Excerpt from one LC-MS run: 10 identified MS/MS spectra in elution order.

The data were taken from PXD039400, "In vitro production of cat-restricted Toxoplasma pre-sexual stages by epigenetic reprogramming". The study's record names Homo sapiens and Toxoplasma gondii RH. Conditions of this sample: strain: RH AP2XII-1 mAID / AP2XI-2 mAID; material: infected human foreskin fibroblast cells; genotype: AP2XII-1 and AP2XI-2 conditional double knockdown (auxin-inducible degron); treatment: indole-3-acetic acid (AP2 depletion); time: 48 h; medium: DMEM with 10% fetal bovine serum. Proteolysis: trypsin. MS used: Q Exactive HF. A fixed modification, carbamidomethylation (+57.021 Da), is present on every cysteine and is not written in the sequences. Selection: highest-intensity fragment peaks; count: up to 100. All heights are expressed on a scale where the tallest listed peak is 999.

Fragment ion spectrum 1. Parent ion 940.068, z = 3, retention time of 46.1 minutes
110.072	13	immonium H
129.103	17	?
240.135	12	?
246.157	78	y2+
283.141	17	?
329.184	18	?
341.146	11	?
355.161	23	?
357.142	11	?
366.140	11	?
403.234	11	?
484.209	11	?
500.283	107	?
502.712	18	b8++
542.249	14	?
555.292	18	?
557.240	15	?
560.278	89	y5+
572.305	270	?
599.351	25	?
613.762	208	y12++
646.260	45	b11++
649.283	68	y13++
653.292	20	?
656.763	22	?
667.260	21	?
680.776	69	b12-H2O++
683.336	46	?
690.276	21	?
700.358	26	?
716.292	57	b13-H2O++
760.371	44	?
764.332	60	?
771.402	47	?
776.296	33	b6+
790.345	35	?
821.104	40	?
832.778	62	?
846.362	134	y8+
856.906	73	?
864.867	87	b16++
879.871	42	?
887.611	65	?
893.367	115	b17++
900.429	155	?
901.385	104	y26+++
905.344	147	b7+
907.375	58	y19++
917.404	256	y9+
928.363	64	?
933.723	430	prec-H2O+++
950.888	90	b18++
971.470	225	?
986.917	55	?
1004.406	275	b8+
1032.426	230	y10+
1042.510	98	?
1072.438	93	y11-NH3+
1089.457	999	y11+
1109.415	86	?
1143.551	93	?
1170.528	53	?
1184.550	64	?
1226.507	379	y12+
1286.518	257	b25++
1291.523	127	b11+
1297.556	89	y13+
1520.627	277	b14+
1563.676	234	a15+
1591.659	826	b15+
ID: DRESCQEVSAESAAAHGDAGNDQADAR as its M+1 isotope (0.90)
Modifications: only the fixed ones | Bond coverage: 13 of 26 | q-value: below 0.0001

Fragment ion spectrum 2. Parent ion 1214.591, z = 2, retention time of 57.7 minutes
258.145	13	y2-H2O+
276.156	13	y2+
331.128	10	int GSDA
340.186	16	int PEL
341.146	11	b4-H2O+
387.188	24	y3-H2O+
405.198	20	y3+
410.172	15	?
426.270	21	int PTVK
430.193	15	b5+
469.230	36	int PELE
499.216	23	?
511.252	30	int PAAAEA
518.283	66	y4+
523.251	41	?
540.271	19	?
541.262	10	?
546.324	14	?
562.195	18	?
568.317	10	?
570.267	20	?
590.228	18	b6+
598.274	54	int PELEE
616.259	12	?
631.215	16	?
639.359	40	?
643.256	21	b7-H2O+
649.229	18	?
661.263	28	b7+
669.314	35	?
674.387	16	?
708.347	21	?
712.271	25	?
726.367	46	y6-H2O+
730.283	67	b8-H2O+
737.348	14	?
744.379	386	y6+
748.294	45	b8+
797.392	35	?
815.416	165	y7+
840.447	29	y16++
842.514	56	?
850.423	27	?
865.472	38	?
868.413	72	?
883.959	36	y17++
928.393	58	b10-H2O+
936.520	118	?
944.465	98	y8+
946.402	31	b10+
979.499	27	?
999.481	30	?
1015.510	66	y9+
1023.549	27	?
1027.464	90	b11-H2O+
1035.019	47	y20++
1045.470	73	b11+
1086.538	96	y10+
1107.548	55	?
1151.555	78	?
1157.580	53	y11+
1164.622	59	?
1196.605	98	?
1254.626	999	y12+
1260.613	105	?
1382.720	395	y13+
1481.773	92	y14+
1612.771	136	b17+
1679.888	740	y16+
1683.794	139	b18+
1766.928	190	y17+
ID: VGSDACASPTVKPAAAEAPELEEK as its M+1 isotope (0.99)
Modifications: only the fixed ones | Bond coverage: 17 of 23 | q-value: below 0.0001

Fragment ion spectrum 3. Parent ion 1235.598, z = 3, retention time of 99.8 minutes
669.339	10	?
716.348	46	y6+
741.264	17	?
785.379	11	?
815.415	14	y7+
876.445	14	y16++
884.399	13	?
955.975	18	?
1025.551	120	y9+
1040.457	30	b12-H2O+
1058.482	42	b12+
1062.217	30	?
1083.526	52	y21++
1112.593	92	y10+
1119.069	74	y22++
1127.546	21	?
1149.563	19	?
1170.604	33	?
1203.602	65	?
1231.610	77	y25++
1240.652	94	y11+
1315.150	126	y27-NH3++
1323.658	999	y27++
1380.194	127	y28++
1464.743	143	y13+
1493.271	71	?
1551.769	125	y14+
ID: SQDGSASSGPALPSGPAAGAQSASLSSHQSPLVGQQPMR as its M+1 isotope (0.90)
Modifications: none | Bond coverage: 13 of 38 | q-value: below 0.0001

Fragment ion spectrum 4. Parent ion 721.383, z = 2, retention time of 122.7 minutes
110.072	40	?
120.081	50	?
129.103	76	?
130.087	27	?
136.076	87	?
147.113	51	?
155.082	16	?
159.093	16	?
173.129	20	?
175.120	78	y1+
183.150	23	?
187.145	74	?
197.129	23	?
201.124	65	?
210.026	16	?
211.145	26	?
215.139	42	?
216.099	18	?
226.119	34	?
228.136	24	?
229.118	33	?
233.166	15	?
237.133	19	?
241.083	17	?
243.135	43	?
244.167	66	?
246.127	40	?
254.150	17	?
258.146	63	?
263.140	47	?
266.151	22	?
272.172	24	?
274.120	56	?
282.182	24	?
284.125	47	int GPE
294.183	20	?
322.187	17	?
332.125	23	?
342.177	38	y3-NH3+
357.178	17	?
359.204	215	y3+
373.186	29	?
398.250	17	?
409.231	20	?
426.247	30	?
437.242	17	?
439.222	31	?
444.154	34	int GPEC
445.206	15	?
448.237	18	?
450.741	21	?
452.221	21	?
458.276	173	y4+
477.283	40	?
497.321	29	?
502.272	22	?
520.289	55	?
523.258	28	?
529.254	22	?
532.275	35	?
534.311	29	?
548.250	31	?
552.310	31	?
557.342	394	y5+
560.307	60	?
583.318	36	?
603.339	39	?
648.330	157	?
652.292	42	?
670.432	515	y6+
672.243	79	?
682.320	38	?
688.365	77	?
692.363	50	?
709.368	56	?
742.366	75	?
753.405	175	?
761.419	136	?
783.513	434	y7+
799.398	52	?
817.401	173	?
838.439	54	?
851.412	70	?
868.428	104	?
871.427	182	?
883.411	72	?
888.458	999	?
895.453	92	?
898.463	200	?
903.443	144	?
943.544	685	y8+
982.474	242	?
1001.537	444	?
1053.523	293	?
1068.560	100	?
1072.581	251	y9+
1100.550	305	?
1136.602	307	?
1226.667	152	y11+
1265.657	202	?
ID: VDGPECLIVVPSR as its M+1 isotope (0.99)
Modifications: only the fixed ones | Bond coverage: 9 of 12 | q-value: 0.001

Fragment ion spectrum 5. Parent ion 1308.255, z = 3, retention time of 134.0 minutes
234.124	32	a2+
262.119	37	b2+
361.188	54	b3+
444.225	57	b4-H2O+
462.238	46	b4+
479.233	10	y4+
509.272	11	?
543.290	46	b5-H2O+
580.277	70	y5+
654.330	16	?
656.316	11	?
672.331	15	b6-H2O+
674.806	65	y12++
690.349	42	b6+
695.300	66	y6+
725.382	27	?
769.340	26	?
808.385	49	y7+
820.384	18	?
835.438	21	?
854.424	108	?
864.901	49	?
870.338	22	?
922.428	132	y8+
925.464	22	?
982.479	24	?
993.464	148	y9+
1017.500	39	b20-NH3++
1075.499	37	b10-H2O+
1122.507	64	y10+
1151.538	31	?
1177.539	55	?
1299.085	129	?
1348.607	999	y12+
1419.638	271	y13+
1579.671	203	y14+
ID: NFVTVECGSVGAPMKGITTTEYCAPEEANLDTCTAK as its M+1 isotope (0.90)
Modifications: only the fixed ones | Bond coverage: 14 of 35 | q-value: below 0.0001

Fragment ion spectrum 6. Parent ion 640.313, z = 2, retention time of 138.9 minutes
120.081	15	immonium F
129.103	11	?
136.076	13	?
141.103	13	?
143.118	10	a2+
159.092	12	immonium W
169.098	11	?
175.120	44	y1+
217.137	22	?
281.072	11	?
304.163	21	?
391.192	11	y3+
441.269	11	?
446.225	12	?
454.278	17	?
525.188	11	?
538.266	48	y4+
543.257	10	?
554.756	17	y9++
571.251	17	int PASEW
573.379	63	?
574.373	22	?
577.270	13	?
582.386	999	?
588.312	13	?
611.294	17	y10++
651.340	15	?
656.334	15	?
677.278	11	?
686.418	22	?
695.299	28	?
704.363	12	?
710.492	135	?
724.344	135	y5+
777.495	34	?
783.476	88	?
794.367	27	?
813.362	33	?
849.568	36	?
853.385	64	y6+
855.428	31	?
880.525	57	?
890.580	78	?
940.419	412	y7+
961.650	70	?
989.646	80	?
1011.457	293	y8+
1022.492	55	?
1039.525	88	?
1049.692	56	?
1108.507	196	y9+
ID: GLPASEWFTDR as its M+1 isotope (0.99)
Modifications: none | Bond coverage: 9 of 10 | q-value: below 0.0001

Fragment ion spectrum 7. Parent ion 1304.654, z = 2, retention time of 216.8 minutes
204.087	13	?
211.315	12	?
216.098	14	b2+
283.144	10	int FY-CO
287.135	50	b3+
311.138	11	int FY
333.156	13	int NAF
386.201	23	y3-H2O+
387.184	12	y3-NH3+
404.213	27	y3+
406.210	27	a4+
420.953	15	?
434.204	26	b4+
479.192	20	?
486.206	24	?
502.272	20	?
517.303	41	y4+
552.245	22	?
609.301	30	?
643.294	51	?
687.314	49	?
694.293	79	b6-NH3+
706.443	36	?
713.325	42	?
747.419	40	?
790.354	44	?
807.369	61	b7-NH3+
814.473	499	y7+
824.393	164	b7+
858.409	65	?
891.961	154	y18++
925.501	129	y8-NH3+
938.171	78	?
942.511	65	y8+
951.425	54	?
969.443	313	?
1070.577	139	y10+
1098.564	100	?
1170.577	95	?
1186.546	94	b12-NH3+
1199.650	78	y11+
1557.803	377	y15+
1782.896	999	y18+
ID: TNAFYNLPGAGPFGEGAQPSLLQEK as its M+2 isotope (0.90)
Modifications: none | Bond coverage: 11 of 24 | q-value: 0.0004

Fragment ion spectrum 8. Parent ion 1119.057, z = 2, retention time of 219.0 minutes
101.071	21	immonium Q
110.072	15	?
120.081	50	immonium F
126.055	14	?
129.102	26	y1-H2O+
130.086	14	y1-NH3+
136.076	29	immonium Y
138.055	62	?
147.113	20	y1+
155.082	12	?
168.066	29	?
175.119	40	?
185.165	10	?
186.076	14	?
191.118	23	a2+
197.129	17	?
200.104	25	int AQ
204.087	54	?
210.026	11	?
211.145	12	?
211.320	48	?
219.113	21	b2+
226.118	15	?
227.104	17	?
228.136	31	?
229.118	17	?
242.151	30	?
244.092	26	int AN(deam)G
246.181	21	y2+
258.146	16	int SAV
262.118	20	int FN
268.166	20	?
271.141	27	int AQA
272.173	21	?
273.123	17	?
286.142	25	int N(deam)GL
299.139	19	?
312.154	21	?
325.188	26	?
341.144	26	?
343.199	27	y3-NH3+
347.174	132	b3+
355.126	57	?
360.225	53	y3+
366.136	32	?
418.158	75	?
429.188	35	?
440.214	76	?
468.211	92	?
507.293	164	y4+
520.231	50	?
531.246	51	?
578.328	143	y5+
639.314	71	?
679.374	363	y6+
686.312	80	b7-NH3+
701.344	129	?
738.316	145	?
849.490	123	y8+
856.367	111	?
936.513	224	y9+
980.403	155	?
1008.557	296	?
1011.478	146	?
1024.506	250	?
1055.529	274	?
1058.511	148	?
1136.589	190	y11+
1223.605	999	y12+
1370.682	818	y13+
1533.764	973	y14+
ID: FAQAN(deam)GLYFSEASAVTAFNVK as its M+1 isotope (0.90)
Modifications: deamidation on N5 | Bond coverage: 14 of 20

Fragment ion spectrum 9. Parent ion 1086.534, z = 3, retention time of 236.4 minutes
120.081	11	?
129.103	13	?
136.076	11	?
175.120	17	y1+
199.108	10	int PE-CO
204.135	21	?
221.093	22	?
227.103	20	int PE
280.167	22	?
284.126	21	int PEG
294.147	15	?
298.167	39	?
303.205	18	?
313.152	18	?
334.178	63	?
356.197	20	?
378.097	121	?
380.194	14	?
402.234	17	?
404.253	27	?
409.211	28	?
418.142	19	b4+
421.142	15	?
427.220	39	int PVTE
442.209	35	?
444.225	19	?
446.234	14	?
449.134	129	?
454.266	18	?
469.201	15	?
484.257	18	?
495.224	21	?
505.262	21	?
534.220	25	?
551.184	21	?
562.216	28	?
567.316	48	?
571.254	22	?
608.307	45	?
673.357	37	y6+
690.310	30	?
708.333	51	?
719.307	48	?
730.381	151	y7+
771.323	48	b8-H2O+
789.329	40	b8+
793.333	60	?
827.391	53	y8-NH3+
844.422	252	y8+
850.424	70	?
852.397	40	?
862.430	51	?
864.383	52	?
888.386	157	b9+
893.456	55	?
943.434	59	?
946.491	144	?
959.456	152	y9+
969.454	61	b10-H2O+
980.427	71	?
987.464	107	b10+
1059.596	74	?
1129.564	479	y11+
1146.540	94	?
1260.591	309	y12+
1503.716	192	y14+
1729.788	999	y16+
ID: CAADAQTAVVPVTEIPEGWMGLDNGPQTTAR as its M+2 isotope (0.90)
Modifications: only the fixed ones | Bond coverage: 13 of 30 | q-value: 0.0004

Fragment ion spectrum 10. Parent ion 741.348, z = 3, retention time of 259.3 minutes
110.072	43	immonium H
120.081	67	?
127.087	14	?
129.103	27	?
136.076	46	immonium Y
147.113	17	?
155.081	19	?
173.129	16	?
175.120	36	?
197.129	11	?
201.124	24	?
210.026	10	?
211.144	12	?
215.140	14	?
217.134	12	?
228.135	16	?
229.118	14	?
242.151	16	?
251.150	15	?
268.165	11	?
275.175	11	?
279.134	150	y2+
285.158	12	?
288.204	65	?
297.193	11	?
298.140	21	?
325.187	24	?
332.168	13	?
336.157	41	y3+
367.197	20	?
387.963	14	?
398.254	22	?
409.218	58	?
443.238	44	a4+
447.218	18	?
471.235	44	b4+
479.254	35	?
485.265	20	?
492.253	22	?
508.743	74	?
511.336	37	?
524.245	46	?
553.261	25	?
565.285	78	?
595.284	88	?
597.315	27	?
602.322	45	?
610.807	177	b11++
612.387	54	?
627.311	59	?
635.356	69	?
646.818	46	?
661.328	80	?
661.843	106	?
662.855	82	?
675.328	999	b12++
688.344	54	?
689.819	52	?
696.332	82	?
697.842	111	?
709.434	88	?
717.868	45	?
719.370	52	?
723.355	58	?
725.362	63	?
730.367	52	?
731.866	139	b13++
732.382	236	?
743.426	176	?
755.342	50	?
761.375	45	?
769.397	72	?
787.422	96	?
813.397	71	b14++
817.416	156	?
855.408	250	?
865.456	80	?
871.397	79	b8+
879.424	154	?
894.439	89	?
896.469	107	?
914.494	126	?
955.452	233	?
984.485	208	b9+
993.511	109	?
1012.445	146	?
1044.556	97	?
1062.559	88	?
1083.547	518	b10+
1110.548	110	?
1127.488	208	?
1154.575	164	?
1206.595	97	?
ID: YGIHGVEDLVHEIYTCGPY (0.99)
Modifications: only the fixed ones | Bond coverage: 10 of 18 | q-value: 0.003